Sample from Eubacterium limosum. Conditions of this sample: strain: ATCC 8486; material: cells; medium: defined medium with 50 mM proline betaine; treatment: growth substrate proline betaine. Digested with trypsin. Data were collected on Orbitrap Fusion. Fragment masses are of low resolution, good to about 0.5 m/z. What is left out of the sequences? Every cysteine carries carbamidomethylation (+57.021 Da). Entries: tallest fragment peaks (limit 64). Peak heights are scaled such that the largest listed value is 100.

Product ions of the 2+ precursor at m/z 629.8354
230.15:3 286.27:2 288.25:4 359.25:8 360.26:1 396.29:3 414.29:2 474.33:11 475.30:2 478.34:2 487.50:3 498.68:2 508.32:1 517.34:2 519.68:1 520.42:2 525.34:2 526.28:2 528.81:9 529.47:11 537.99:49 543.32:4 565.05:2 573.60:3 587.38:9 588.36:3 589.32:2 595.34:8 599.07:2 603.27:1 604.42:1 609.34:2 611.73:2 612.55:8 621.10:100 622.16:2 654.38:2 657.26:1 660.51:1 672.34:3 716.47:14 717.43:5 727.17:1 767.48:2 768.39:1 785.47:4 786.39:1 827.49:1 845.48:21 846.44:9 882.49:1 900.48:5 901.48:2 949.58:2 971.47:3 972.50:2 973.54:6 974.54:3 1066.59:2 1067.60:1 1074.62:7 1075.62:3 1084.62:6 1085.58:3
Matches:
1) LATQEELDAIR, confident
Molecular formula: C53H91N15O20
Calculated monoisotopic mass: 1257.6565 Da
Explained intensity: 81%
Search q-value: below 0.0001
Order taken from the database: L1-A2
Ions assigned:
y(2)+ +IR 288.25
y(3)+ +A 359.25
y(4)+ +D 474.33
y(5)+ +L 587.38
y(6)+ +E 716.47
y(7)+ +E 845.48
y(8)+ +Q 973.54
y(8)++ 487.50
y(9)+ +T 1074.62
y(9)++ 537.99
b(3)+ +LAT 286.27
b(5)+ +QE 543.32
b(6)+ +E 672.34
b(7)+ +L 785.47
b(8)+ +D 900.48
b(9)+ +A 971.47
b(10)+ +I 1084.62
y(9)-H2O++ 528.81
b(4)-H2O+ 396.29
b(6)-H2O+ 654.38
b(7)-H2O+ 767.48
p-H2O++ 621.10
y(3)+ isotope 360.26
y(4)+ isotope 475.30
y(5)+ isotope 588.36
y(6)+ isotope 717.43
b(7)+ isotope 786.39
y(7)+ isotope 846.44
b(8)+ isotope 901.48
b(9)+ isotope 972.50
y(8)+ isotope 974.54
y(9)+ isotope 1075.62
b(10)+ isotope 1085.58